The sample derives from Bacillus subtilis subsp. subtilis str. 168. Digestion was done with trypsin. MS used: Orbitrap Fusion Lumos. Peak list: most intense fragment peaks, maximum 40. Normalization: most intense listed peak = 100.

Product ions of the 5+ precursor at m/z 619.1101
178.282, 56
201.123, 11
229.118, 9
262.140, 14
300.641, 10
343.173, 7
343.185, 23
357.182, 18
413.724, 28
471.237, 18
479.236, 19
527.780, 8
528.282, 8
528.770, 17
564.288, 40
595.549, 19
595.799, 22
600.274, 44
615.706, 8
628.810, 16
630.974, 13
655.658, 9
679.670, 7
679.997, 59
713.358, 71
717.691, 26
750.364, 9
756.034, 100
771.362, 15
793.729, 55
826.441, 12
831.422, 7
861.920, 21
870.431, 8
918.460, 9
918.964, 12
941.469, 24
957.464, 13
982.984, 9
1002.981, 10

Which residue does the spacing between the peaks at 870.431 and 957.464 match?
The step is 87.033; serine (S) has residue mass 87.032 and matches it.

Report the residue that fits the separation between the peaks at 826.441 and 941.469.
Difference 115.028, in line with aspartate (D) (residue mass 115.027).

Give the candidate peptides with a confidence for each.
GREQEIIDIFDKYDLEAVSVGHVTDDK, 99%

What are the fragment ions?
  201.123 internal VT
  229.118 internal ID
  262.140 y2
  300.641 b5 2+
  343.173 b3
  357.182 b6 2+
  413.724 b7 2+
  479.236 y9 2+
  527.780 b9 2+
  528.282 b9 2+ 13C
  528.770 y10 2+
  564.288 y11 2+
  600.274 b5
  615.706 parent-NH3 5+
  628.810 y12 2+
  630.974 y17 3+
  655.658 b16 3+
  679.997 y18 3+
  713.358 b6
  717.691 y19 3+
  756.034 y20 3+
  771.362 y7
  793.729 y21 3+
  826.441 b7
  831.422 y22 3+
  861.920 b14 2+
  870.431 y8
  918.460 b15 2+
  918.964 b15 2+ 13C
  941.469 b8
  957.464 y9
  982.984 b16 2+

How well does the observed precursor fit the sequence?
By calculation the m/z is 619.1102, which means an error of -0.1 ppm.